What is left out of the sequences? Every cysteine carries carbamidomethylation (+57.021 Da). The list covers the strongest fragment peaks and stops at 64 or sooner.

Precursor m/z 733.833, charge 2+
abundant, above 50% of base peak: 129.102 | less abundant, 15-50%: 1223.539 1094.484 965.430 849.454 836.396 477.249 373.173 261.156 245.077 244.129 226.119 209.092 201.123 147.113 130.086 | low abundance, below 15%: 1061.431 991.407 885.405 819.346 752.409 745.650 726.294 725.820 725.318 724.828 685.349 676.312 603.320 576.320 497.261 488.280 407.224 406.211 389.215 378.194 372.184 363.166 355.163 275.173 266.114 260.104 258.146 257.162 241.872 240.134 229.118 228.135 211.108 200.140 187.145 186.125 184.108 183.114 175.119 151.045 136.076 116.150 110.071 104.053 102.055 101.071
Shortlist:
#1 DKEEEMEVAMQK	0.99
Modified residues: none
Formula: C59H99N15O24S2
Calculated monoisotopic mass: 1465.6429 Da
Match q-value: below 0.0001
From protein: Serine/threonine-protein kinase MRCK beta (Cdc42bpb, Q7TT50)
Location: 600-611
Species: Mus musculus
Neutral mass: 1465.651 Da
Ion assignments: imm(Q) at 101.071, imm(E) at 102.055, imm(M) at 104.053, y1-H2O at 129.102, y1-NH3 at 130.086, y1 at 147.113, b2-H2O at 226.119, b2 at 244.129, y2-H2O at 257.162, y2-NH3 at 258.146, y2 at 275.173, b3-H2O at 355.163, b3 at 373.173, y3 at 406.211, y4 at 477.249, y5 at 576.320, y11²⁺ at 676.312, p-H2O²⁺ at 724.828, p-NH3²⁺ at 725.318, p-NH3²⁺ iso1 at 725.820, y7 at 836.396, y8 at 965.430, b9 at 1061.431, y9 at 1094.484, y10 at 1223.539

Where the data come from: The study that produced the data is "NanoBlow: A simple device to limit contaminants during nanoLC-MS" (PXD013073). The analysed material came from Mus musculus. Conditions of this sample: material: brain tryptic digest; dose: 100 ng peptide injected. Proteolysis was carried out with trypsin. Spectra were acquired by HCD fragmentation; the instrument was Q Exactive.